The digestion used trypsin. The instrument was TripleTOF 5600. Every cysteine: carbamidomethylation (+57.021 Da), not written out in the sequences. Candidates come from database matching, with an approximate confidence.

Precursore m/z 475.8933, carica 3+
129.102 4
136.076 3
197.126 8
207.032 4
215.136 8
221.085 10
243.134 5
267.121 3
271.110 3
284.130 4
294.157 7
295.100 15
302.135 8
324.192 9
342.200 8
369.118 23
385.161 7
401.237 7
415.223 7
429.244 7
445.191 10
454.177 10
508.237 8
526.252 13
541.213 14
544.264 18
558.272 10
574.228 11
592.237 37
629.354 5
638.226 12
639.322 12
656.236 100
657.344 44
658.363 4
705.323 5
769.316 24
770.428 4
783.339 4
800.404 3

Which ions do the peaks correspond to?
y_3 +CM[Oxidation]K = 454.177; y_4 +S = 541.213; y_4 2+ = 271.110; y_5 +D = 656.236; y_6 +I = 769.316; y_6 2+ = 385.161; b_2 +EI = 243.134; b_3 +V = 342.200; b_5 +SD = 544.264; b_6 +L = 657.344; b_7 +I = 770.428; y_1-H2O = 129.102; y_5-CH4SO = 592.237; y_5-H2O = 638.226; y_6-CH4SO = 705.323; b_3-H2O = 324.192; b_5-H2O = 526.252; a_2 = 215.136; a_6 = 629.354; VSD internal = 302.135

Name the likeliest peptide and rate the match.
#1 EIVSDLIDSCM[Oxidation]K: 99%

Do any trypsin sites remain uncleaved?
There are none.

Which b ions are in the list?
b2, b3, b5, b6 and b7.